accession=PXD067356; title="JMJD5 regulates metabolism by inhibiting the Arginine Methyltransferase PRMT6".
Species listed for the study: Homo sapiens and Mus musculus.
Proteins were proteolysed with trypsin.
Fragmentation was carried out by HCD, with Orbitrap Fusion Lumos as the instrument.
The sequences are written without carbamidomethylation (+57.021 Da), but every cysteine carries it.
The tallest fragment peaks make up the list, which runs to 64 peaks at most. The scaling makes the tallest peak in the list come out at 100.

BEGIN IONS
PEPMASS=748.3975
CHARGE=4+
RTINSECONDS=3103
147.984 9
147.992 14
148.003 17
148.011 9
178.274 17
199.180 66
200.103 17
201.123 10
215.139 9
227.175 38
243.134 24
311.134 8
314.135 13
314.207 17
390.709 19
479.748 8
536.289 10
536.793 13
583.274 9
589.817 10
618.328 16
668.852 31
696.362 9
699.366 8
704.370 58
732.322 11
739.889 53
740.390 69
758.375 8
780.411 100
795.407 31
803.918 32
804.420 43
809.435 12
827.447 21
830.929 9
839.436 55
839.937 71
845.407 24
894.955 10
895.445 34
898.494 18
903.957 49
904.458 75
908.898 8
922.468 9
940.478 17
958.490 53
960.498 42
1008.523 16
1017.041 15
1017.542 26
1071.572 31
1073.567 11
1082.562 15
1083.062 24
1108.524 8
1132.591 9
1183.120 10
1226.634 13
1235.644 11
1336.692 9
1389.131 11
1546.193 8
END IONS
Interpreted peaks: 780.411 = y6+, 390.709 = y6++, 895.445 = y7+, 1008.523 = y8+, 589.817 = y10++, 1235.644 = y11+, 618.328 = y11++, 1336.692 = y12+, 668.852 = y12++, 704.370 = y13++, 739.889 = y14++, 803.918 = y15++, 839.436 = y16++, 903.957 = y17++, 960.498 = y18++, 1017.041 = y19++, 1082.562 = y20++, 227.175 = b2+, 314.207 = b3+, 827.447 = b8+, 958.490 = b9+, 1071.572 = b10+, 795.407 = y15-NH3++, 830.929 = y16-NH3++, 894.955 = y17-H2O++, 1073.567 = y20-H2O++, 809.435 = b8-H2O+, 940.478 = b9-H2O+, 199.180 = a2+, 200.103 = int(AQ), 201.123 = int(IS), 215.139 = int(LE-CO), 243.134 = int(LE), 314.135 = int(SPE), 740.390 = y14++ isotope, 804.420 = y15++ isotope, 839.937 = y16++ isotope, 904.458 = y17++ isotope, 1017.542 = y19++ isotope, 1083.062 = y20++ isotope
Candidate: LISPESTVMLLEAQAATGGIIDPHRNEK
How sure: secure
Modified residues: none; Chemical formula: C129H216N36O43S; Monoisotopic mass: 2989.5543 Da; Precursor mass error: +2.2 ppm; Explained intensity: 82%; Cleavages seen: 16 of 27; From protein: Desmoplakin (DSP, P15924); Species: Homo sapiens; Neutral mass: 2989.561 Da